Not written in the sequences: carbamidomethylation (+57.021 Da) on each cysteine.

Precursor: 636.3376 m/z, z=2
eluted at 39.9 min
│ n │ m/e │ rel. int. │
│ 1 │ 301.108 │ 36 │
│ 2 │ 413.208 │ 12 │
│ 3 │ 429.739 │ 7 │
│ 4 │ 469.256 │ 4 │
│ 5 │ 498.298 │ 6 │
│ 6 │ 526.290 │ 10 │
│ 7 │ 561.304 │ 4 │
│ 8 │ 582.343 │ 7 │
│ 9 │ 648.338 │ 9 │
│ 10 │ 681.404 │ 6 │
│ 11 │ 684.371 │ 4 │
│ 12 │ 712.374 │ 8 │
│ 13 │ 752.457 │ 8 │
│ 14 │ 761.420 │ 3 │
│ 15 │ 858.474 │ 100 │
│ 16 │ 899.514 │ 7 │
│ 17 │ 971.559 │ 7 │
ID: GNEIPISDLWK, probability 0.99
Mods: none
Monoisotopic mass: 1270.6558 Da
Share of listed intensity explained: 59%
Backbone bonds with an ion: 5 of 10
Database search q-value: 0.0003
Neutral mass: 1270.661 Da
Order taken from the database: G1-E3, D8-K11
Explained peaks: y7 2+ at 429.739, internal PISDL at 526.290, y4 at 561.304, y5 at 648.338, y6 at 761.420, y7 at 858.474, y8 at 971.559

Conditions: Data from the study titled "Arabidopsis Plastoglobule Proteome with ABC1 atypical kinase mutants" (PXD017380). The sample was prepared from Arabidopsis thaliana. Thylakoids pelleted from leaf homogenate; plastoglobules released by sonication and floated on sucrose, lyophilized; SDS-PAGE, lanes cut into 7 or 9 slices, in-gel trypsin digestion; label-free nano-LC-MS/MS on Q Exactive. The digesting enzyme was trypsin. Spectra from Q Exactive.